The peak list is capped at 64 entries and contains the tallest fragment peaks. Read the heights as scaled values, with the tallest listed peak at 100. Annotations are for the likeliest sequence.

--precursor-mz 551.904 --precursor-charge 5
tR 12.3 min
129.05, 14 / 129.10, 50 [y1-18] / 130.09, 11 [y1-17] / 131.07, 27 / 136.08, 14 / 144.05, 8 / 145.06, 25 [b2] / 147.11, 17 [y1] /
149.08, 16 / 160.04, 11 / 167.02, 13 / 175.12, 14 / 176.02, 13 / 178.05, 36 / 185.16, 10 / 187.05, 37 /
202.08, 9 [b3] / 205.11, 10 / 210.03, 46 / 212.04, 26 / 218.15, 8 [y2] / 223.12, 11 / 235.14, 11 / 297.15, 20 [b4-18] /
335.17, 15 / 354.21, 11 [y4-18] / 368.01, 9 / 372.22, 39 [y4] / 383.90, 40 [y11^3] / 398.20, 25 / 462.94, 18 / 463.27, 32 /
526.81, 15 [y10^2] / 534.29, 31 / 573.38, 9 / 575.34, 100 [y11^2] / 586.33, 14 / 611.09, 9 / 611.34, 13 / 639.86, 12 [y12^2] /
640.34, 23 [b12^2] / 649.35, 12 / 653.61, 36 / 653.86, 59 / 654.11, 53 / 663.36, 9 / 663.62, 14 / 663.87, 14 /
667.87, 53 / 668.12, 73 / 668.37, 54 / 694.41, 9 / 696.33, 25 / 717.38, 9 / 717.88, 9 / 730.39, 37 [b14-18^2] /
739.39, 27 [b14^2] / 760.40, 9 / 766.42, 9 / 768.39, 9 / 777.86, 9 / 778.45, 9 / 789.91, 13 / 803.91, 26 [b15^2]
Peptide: SGGLEESRPRPLPTEPAVRPKEPGAK
Probability correct: 90%
Mods: none | Elemental formula: C119H199N37O38 | Intensity explained: 32% | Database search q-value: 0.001 | Protein: Zinc finger SWIM domain-containing protein 8 (Zswim8, Q3UHH1) | Residues: 521-546 | Species: Mus musculus | Residues whose order the peaks leave open: S1-G2, L4-L12, P13-T14, A17-E22, P23-G24

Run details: The specimen is from Mus musculus. Adult mouse testis lysate in nondenaturing buffer; IP with anti-SMG6, anti-SMG7 or rabbit IgG on Dynabeads Protein G; washed; nanoLC (C18, 30 min gradient) Orbitrap MS with HCD data-dependent acquisition. The sample: material: testis lysate; treatment: immunoprecipitation with anti-SMG7. Enzymatic digestion was performed using trypsin. Fragment spectra were generated by HCD and measured on LTQ Orbitrap Elite.